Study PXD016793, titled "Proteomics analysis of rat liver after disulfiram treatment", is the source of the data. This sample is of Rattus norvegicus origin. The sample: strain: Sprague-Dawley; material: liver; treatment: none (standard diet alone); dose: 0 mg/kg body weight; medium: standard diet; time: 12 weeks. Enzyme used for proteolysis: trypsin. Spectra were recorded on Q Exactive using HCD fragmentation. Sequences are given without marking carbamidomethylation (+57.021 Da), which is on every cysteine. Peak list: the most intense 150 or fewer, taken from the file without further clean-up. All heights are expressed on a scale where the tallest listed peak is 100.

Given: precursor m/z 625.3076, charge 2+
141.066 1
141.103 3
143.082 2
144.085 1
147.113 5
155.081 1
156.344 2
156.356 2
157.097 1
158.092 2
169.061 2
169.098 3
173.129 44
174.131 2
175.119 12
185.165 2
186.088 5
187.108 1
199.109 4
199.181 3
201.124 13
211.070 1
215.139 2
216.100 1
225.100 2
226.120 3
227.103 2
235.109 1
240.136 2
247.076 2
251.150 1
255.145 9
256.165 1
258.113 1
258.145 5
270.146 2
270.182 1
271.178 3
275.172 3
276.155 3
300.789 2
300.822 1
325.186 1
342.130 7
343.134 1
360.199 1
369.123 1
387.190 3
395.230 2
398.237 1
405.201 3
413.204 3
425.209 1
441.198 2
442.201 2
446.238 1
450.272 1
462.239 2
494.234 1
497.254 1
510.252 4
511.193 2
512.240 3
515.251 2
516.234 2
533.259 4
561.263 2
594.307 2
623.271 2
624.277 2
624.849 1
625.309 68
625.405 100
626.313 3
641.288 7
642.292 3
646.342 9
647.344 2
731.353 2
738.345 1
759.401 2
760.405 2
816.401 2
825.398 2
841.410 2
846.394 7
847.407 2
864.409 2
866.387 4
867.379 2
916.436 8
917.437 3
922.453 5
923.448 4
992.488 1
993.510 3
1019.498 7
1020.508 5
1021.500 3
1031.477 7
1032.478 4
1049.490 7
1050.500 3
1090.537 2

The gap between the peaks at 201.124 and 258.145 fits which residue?
Taking the difference yields 57.021, in agreement with glycine (G), residue mass 57.021.

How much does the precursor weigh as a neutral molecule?
Result 1248.601 Da; calc: (m/z − 1.00728) × 2.

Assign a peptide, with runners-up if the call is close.
SLGQW[Dioxidation]LQEEK (confidence 90%)

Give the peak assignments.
- y1, 147.113
- internal-GQ-CO, 158.092
- a2, 173.129
- a2 M+1, 174.131
- internal-GQ, 186.088
- b2, 201.124
- b3-H2O, 240.136
- b3, 258.145
- y2, 276.155
- y3-H2O, 387.190
- y3, 405.201
- y4-H2O, 515.251
- y4-NH3, 516.234
- y4, 533.259
- parent 2+, 625.309
- y5, 646.342
- y5 M+1, 647.344
- y6-H2O, 846.394
- y6, 864.409
- y8-H2O, 1031.477
- y8-H2O M+1, 1032.478
- y8, 1049.490
- y8 M+1, 1050.500

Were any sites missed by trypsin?
None.

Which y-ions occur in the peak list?
y1, y2, y3, y4, y5, y6 and y8.